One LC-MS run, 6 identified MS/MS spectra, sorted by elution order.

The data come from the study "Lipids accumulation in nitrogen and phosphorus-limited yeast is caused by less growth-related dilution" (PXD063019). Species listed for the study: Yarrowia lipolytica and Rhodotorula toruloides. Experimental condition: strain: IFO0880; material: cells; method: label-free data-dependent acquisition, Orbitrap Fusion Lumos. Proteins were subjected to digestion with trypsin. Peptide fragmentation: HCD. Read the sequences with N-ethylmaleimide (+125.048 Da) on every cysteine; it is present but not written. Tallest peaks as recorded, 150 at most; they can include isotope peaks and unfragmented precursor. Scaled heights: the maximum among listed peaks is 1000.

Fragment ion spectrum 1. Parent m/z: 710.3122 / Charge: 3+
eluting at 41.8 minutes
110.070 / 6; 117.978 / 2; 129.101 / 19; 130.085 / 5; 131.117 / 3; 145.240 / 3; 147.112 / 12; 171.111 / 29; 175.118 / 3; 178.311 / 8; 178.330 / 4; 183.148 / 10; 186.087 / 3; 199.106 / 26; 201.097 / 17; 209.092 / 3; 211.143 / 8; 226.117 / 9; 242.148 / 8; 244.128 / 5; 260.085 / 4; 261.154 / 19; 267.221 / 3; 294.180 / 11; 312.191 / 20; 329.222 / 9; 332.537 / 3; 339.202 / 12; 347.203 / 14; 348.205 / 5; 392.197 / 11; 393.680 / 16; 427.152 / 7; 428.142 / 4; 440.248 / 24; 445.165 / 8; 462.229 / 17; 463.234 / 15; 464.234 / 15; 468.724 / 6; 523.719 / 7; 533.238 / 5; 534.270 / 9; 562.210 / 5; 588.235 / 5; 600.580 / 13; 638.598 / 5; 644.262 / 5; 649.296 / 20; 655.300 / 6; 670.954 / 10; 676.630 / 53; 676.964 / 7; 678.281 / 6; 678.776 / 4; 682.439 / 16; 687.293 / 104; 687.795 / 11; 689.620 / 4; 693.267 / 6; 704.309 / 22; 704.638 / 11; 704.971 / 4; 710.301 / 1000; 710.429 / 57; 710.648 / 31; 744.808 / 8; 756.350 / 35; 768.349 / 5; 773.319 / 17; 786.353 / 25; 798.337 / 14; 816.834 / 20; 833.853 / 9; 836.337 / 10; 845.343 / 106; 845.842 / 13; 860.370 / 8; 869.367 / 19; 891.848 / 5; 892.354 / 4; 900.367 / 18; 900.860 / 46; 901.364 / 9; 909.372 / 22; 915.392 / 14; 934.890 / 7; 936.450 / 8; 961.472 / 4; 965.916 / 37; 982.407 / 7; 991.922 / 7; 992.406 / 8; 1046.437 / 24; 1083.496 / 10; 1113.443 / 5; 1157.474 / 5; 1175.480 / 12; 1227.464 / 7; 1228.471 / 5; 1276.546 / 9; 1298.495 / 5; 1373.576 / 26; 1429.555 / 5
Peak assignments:
mz,ion
147.112,y1 +K
261.154,y2 +N
392.197,y3 +M
534.270,y5 +AA
649.296,y6 +D
786.353,y7 +H
393.680,y7^2
915.392,y8 +E
1046.437,y9 +M
523.719,y9^2
1175.480,y10 +E
1373.576,y12 +PT
687.293,y12^2
744.808,y13^2 +D
773.319,y14^2 +G
816.834,y15^2 +S
845.343,y16^2 +G
909.372,y17^2 +Q
965.916,y18^2 +L
676.630,y19^3 +P
199.106,b2 +TP
312.191,b3 +L
440.248,b4 +Q
756.350,b8
1083.496,b11 +PTE
798.337,b15^2
833.853,b16^2 +A
869.367,b17^2 +A
934.890,b18^2 +M
991.922,b19^2 +N
129.101,y1-H2O
130.085,y1-NH3
244.128,y2-NH3
768.349,y7-H2O
1157.474,y10-H2O
678.281,y12-H2O^2
836.337,y16-H2O^2
900.367,y17-H2O^2
900.860,y17-NH3^2
294.180,b3-H2O
936.450,b10-H2O
860.370,b17-H2O^2
171.111,a2
704.309,prec-H2O^3
183.148,int. PL-CO
186.087,int. QG
211.143,int. PL
242.148,int. LQ
260.085,int. SGD
339.202,int. PLQ
588.235,int. PTEME
110.070,immonium H
676.964,y19^3+i
678.776,y12-H2O^2+i
687.795,y12^2+i
704.638,prec-H2O^3+i
704.971,prec-H2O^3+2i
845.842,y16^2+i
901.364,y17-NH3^2+i
Likeliest peptide: TPLQGSGDPTEMEHDAAMNK
Match confidence: secure, 98%
Formula: C86H137N25O34S2; Monoisotopic mass: 2127.9201 Da; Error: -2.5 ppm; Bonds covered: 18 of 19; Precursor neutral mass: 2127.915 Da

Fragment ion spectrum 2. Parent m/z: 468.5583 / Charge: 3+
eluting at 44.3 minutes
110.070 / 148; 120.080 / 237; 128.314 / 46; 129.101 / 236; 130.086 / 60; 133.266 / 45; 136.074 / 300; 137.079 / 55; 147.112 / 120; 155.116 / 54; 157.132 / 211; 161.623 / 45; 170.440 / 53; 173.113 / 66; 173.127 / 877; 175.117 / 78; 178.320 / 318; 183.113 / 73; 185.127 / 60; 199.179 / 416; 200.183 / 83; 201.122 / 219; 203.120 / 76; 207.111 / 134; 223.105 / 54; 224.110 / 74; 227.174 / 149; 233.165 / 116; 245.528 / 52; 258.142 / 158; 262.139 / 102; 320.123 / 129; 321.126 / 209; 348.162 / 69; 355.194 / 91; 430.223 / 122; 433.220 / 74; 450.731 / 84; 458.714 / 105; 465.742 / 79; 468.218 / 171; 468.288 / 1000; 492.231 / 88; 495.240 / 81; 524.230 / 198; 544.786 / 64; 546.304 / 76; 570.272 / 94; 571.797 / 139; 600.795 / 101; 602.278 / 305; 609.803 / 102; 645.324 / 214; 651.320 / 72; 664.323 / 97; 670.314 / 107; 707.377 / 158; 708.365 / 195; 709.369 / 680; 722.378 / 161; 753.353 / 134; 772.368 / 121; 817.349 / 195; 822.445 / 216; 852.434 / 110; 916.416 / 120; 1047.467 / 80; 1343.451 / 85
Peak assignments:
mz,ion
147.112,y1 +K
262.139,y2 +D
670.314,y6
817.349,y7 +M(+15.99)
916.416,y8 +V
458.714,y8^2
1047.467,y9 +M
524.230,y9^2
602.278,y11^2 +GV
201.122,b2 +SL
258.142,b3 +G
129.101,y1-H2O
130.086,y1-NH3
753.353,y7-CH4SO
492.231,y9-CH4SO^2
183.113,b2-H2O
173.127,a2
110.070,immonium H
Likeliest peptide: SLGVMVM(+15.99)VHGDDK
Match confidence: secure, 99%
Formula: C58H98N16O20S2; Monoisotopic mass: 1402.6585 Da; Error: -3.8 ppm; Bonds covered: 8 of 12; Precursor neutral mass: 1402.653 Da

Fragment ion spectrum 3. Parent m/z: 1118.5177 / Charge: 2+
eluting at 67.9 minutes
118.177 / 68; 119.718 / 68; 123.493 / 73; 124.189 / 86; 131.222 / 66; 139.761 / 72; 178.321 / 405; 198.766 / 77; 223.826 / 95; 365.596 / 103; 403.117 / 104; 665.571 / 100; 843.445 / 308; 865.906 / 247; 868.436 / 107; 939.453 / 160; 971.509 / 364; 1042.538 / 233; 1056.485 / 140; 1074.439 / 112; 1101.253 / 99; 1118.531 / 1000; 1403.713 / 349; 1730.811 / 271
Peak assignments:
mz,ion
843.445,y8
971.509,y10 +GA
1042.538,y11 +A
1403.713,y14 +PTY
1730.811,y17 +PDD
865.906,y17^2
939.453,y18^2 +F
Likeliest peptide: AAESFPDDPTYAGAPAMNALAR
Match confidence: probable, 90%
Formula: C97H146N26O33S; Monoisotopic mass: 2235.0266 Da; Error: -2.6 ppm; Bonds covered: 6 of 21; Precursor neutral mass: 2235.021 Da

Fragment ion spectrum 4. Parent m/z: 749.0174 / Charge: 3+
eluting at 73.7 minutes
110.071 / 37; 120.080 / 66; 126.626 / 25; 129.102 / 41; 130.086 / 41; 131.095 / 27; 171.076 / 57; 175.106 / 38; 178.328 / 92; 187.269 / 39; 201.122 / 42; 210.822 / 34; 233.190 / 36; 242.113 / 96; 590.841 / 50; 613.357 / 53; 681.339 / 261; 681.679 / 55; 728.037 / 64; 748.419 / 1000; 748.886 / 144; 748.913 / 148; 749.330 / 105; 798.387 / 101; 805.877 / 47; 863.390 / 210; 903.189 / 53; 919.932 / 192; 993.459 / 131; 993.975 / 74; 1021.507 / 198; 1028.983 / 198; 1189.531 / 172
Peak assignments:
mz,ion
1189.531,y10
805.877,y14^2
863.390,y15^2 +D
919.932,y16^2 +L
993.459,y17^2 +F
1028.983,y18^2 +A
171.076,b2-H2O
242.113,b3-H2O
110.071,immonium H
120.080,immonium F
Likeliest peptide: TSAFLDLGNHPGEGWWTSNR
Match confidence: probable, 90%
Formula: C100H141N29O31; Monoisotopic mass: 2244.0348 Da; Error: -2.0 ppm; Bonds covered: 6 of 19; Precursor neutral mass: 2244.030 Da

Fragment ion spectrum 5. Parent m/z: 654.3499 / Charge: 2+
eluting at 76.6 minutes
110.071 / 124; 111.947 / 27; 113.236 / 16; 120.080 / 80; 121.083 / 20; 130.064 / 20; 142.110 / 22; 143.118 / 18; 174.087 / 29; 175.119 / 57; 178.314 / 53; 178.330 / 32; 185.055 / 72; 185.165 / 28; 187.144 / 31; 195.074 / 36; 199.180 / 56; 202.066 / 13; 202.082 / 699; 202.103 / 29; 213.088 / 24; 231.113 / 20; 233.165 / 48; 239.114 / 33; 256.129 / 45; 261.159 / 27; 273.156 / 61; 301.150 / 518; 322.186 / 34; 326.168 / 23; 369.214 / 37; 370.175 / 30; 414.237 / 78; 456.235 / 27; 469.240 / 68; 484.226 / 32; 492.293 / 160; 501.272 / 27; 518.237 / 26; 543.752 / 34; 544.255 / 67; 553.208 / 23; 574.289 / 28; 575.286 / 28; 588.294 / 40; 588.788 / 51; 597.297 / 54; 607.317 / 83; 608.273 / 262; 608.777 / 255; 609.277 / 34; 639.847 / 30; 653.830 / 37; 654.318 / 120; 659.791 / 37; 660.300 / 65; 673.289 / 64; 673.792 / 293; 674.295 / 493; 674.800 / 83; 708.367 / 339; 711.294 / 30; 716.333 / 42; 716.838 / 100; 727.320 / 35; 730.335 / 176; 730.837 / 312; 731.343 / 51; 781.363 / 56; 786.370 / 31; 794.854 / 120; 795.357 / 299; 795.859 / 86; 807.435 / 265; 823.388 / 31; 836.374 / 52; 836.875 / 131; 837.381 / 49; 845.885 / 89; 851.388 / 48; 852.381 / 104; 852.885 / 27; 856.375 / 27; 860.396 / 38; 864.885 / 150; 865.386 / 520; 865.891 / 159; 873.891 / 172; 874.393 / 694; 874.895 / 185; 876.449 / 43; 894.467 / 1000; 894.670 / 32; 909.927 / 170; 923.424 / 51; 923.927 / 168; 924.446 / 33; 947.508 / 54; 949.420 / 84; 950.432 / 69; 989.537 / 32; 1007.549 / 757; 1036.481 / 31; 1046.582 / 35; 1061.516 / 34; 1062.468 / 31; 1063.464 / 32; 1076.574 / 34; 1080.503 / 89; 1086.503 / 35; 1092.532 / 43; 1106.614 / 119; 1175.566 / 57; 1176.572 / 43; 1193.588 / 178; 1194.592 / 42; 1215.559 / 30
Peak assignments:
mz,ion
175.119,y1 +R
322.186,y2 +F
492.293,y4 +GL
607.317,y5 +D
708.367,y6 +T
807.435,y7 +V
894.467,y8 +S
1007.549,y9 +L
1106.614,y10 +V
202.082,b2 +SN
301.150,b3 +V
414.237,b4 +L
501.272,b5 +S
876.449,y8-H2O
989.537,y9-H2O
185.055,b2-NH3
174.087,a2
273.156,a3
120.080,immonium F
121.083,immonium F+i
Likeliest peptide: SNVLSVTDGLFR
Match confidence: secure, 99%
Formula: C57H94N16O19; Monoisotopic mass: 1306.6881 Da; Error: -2.2 ppm; Bonds covered: 9 of 11; Precursor neutral mass: 1306.685 Da

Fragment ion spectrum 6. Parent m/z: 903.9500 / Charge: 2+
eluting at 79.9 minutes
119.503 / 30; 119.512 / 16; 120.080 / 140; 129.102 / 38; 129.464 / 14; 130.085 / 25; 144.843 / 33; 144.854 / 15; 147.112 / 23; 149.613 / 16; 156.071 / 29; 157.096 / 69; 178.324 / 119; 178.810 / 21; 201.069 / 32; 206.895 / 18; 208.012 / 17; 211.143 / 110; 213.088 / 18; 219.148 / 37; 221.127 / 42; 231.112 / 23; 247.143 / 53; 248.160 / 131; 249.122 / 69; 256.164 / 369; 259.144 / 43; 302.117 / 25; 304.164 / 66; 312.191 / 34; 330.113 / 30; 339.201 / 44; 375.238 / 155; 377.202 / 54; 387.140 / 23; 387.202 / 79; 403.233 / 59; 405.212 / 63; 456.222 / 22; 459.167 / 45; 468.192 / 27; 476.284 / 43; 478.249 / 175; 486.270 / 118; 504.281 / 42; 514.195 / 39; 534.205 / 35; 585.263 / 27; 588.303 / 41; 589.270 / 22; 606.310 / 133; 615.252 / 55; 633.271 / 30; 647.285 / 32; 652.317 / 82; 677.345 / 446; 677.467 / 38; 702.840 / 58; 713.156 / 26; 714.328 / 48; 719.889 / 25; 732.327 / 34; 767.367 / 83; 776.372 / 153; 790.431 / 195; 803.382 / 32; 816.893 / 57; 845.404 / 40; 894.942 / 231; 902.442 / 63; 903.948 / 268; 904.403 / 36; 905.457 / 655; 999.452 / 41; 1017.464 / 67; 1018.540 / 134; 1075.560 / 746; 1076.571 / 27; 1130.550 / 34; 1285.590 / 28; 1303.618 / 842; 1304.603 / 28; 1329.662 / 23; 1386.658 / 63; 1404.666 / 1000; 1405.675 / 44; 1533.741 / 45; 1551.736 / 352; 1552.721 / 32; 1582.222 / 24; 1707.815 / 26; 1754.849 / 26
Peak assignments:
mz,ion
147.112,y1 +K
248.160,y2 +T
377.202,y3 +E
478.249,y4 +T
606.310,y5 +Q
677.345,y6 +A
790.431,y7 +I
1018.540,y9 +ID
1075.560,y10 +G
1303.618,y11 +C
652.317,y11^2
1404.666,y12 +T
702.840,y12^2
1551.736,y13 +F
776.372,y13^2
1707.815,y15 +GV
157.096,b2 +VG
256.164,b3 +V
403.233,b4 +F
504.281,b5 +T
1017.464,b9
1130.550,b10 +I
1329.662,b12 +AQ
130.085,y1-NH3
588.303,y5-H2O
1386.658,y12-H2O
767.367,y13-H2O^2
816.893,y14-H2O^2
845.404,y15-H2O^2
486.270,b5-H2O
714.328,b6-H2O
999.452,b9-H2O
129.102,a2
375.238,a4
476.284,a5
894.942,prec-H2O^2
903.948,prec^2
219.148,int. VF-CO
221.127,int. FT-CO
231.112,int. FT-H2O
247.143,int. VF
249.122,int. FT
302.117,int. TC-CO
304.164,int. GVF
330.113,int. TC
405.212,int. GVFT
514.195,int. CGID
120.080,immonium F
1076.571,y10+i
1405.675,y12+i
Likeliest peptide: VGVFTCGIDIAQTETK
Match confidence: secure, 99%
Formula: C79H127N19O27S; Monoisotopic mass: 1805.8870 Da; Error: -0.8 ppm; Bonds covered: 14 of 15; Precursor neutral mass: 1805.885 Da